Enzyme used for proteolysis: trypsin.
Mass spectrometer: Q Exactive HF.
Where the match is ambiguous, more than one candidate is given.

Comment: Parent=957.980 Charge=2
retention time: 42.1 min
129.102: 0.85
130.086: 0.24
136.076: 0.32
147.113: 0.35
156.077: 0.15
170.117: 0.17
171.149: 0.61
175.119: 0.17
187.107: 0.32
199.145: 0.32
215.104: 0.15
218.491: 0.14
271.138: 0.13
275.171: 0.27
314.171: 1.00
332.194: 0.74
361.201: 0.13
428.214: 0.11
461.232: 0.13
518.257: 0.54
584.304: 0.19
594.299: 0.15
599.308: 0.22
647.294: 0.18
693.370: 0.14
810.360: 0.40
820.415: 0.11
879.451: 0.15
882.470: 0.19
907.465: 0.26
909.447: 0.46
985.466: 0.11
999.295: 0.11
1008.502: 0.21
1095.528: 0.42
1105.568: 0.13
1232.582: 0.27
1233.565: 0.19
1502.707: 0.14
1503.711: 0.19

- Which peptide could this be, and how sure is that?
  * VVDVGGGVHSVVYEGEGGAK (prob. 0.99)

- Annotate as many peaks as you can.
  * 129.102 = y1-H2O
* 130.086 = y1-NH3
* 136.076 = imm(Y)
* 147.113 = y1
* 171.149 = a2
* 187.107 = internal SV
* 199.145 = b2
* 215.104 = internal VD
* 271.138 = internal VGGG
* 275.171 = y3
* 314.171 = b3
* 332.194 = y4
* 461.232 = y5
* 518.257 = y6
* 584.304 = b7
* 647.294 = y7
* 810.360 = y8
* 820.415 = b9
* 907.465 = b10
* 909.447 = y9
* 1008.502 = y10
* 1095.528 = y11
* 1232.582 = y12
* 1502.707 = y16
* 1503.711 = y16 isotope

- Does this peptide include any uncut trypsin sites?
  Missed sites: 0.

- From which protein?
  6-phosphogluconolactonase (AFUA_2G05240, Q4WHI9, Aspergillus fumigatus), residues 99 to 118.

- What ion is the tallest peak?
  That peak, m/z 314.171, is b3: the first 3 residues (VVD), charge 1+.

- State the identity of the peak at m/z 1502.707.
  m/z 1502.707 is assigned as y16, that is, the last 16 residues (GGGVHSVVYEGEGGAK), charge 1+.